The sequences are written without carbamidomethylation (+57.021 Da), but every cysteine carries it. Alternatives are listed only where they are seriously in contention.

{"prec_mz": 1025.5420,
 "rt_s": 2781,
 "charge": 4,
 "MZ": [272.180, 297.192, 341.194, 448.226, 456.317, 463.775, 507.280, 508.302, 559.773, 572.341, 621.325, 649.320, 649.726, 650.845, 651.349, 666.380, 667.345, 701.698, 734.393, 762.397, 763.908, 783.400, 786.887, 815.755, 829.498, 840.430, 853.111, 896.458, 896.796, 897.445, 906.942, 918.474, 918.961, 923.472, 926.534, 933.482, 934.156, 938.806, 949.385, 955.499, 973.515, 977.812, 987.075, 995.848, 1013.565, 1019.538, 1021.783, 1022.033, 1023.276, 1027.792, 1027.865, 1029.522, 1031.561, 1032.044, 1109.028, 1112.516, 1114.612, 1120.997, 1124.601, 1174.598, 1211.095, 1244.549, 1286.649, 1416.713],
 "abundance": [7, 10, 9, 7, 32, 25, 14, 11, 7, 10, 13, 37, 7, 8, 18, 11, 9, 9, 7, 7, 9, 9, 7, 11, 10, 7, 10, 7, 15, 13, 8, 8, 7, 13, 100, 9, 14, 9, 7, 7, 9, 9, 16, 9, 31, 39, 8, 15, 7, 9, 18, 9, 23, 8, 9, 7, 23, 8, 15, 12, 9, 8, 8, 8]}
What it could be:
  IIDPNLPTVLVYGHYDVQPPDPLELWTSPPFEPVIK	highly likely, 90%
Formula: C196H292N42O54
Precursor mass error: -0.1 ppm
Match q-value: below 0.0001
Measured neutral mass: 4098.139 Da
Annotation: 456.317 -> y4+; 463.775 -> y8++; 507.280 -> y9++; 649.320 -> int(PPDPLE); 650.845 -> y11++; 666.380 -> b6+; 667.345 -> int(PPFEPV); 829.498 -> y7+; 897.445 -> b16-NH3++; 926.534 -> y8+; 955.499 -> b17++; 1013.565 -> y9+; 1019.538 -> b18++; 1031.561 -> y18++; 1114.612 -> y10+

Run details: Source organism: Flavobacterium sp. F52. Whole-cell proteomics of Flavobacterium strains grown on xyloglucan versus glucose as sole carbon source to identify the machinery for xyloglucan utilisation. Triplicate cultures were compared by label-free quantification, revealing an induced polysaccharide utilisation locus (XyGUL). Sample conditions: strain: DSM2064 (UW101); material: whole cells; medium: minimal A medium with glucose. Enzyme: trypsin. The data come from Orbitrap Fusion.